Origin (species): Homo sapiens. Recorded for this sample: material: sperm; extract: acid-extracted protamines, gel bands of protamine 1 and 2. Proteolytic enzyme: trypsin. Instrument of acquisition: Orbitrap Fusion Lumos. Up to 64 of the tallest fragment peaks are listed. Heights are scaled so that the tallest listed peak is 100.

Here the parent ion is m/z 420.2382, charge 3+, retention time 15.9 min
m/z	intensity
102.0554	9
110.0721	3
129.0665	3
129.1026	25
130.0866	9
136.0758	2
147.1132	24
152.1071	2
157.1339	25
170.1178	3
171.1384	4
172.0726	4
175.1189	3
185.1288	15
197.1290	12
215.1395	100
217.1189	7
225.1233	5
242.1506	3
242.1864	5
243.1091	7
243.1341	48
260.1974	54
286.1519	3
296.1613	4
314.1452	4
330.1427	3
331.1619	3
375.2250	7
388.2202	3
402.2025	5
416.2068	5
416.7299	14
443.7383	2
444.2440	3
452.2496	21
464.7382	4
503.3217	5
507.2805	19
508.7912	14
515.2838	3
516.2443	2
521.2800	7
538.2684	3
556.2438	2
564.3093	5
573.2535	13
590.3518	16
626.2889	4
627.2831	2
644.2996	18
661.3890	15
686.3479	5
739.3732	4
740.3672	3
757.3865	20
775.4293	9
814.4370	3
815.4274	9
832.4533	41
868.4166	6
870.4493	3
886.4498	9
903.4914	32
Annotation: 102.0554: immonium E, 129.0665: int AG, 129.1026: y1-H2O, 130.0866: y1-NH3, 147.1132: y1, 157.1339: int LA-CO, 172.0726: int GN, 185.1288: int LA, 215.1395: a2, 225.1233: b2-H2O, 242.1506: int LAG, 242.1864: y2-H2O, 243.1091: int AGN, 243.1341: b2, 260.1974: y2, 314.1452: int AGNA, 330.1427: int GNAS, 331.1619: int SKD, 375.2250: y3, 388.2202: y7++, 416.7299: y8++, 443.7383: y9-NH3++, 444.2440: int SKDL, 452.2496: y9++, 503.3217: y4, 508.7912: y10++, 564.3093: y11-H2O++, 590.3518: y5, 661.3890: y6, 775.4293: y7, 814.4370: y8-H2O, 815.4274: y8-NH3, 832.4533: y8, 903.4914: y9
Match: LELAGNASKDLK [99%]
PTMs: none | Formula: C54H95N15O19 | Theoretical neutral mass: 1257.6929 Da | Precursor mass error: -0.1 ppm | Bond coverage: 10 of 11 | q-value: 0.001 | Termini: one end was not made by the enzyme | Residues the ladder does not order: L1-E2